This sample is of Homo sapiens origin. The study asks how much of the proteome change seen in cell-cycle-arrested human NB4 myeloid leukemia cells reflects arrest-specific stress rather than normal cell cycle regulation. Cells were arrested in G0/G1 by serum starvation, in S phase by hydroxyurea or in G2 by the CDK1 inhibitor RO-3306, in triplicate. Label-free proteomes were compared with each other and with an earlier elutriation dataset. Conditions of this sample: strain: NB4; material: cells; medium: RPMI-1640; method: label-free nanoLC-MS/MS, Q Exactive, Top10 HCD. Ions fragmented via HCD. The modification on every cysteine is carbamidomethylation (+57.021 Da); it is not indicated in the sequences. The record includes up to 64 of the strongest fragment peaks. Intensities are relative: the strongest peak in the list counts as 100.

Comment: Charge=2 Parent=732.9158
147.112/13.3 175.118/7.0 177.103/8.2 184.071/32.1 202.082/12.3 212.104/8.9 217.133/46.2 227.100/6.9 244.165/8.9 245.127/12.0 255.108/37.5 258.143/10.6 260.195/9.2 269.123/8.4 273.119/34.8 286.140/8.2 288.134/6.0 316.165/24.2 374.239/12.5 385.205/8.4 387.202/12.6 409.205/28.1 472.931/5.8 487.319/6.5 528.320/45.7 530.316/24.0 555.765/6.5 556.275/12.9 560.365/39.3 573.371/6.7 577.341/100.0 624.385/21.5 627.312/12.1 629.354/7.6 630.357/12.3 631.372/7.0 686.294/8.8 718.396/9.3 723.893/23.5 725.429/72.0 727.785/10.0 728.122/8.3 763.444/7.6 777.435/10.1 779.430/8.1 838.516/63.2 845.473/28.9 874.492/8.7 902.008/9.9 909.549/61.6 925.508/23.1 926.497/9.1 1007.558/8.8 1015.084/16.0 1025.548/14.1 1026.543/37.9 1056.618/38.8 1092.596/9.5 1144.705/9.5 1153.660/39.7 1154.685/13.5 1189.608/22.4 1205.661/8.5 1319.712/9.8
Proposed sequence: [-17.0265]-QSLPFALTHLNLK (0.99)
PTMs: cyclisation to pyroglutamate on the N-terminus
Chemical formula: C69H109N17O18
Matched intensity: 41%
Cleavages seen: 10 of 12
From protein: Protein scribble homolog (SCRIB, Q14160)
Protein positions: 371-383
Fragment ions: y1 147.112; y2 260.195; PFA internal 316.165; y3 374.239; b4 409.205; y4 487.319; b5 556.275; y10(2+) 577.341; y5 624.385; b6 627.312; y6 725.429; y7 838.516; y8 909.549; y9 1056.618; y10 1153.660